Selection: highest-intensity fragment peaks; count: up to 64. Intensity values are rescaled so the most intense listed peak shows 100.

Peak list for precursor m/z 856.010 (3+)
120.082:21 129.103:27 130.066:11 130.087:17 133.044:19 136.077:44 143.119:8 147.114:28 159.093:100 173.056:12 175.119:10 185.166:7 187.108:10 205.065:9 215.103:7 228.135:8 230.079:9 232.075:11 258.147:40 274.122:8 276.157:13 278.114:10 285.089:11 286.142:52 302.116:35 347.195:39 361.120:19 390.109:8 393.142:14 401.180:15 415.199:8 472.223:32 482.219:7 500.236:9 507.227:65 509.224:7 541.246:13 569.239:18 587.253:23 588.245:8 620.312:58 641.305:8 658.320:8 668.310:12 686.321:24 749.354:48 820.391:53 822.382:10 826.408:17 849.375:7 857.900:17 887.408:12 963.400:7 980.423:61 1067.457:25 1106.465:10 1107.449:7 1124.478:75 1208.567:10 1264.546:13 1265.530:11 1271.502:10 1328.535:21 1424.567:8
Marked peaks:
y1+ +K	147.114
y2+ +E	276.157
y3+ +A	347.195
y4+ +C(cam)	507.227
y5+ +L	620.312
y6+ +E	749.354
y7+ +A	820.391
y8+ +C(cam)	980.423
y9+ +S	1067.457
y10+ +G	1124.478
y12+ +GM(ox)	1328.535
b2+ +DG	173.056
b3+ +L	286.142
b4+ +W	472.223
b5+ +D	587.253
b6+ +V	686.321
y1-H2O+	129.103
y1-NH3+	130.087
y8-NH3+	963.400
y10-H2O+	1106.465
y10-NH3+	1107.449
y12-CH4SO+	1264.546
y13-CH4SO+	1424.567
b5-H2O+	569.239
b6-H2O+	668.310
a3+	258.147
a6+	658.320
int. DV-CO	187.108
int. GM(ox)	205.065
int. DV	215.103
int. ND	230.079
int. C(cam)A	232.075
int. LC(cam)	274.122
int. YN	278.114
int. WD	302.116
int. C(cam)AE	361.120
int. NDC(cam)	390.109
int. YND	393.142
int. LWD	415.199
Imm-C(cam)	133.044
Imm-Y	136.077
Imm-W	159.093
Suggested sequence: DGLWDVYNDC(cam)GM(ox)GSC(cam)AELC(cam)AEK (near certain, 99%)
PTMs: carbamidomethylation on C10, oxidation on M12, carbamidomethylation on C15 and carbamidomethylation on C19; Formula: C104H156N28O40S4; Calculated mass: 2564.9916 Da; Explained intensity: 82%; Observed mass: 2565.008 Da; Residues the ladder does not order: D1-G2, Y7-C10, G11-M12

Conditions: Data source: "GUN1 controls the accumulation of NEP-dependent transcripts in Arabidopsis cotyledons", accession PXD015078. The sample was taken from Arabidopsis thaliana. Recorded for this sample: strain: Col-0; genotype: wild type; material: seedlings (cotyledons); treatment: lincomycin; time: 6 days after sowing; extract: soluble protein fraction. The digesting enzyme was trypsin. MS/MS acquired on Q Exactive.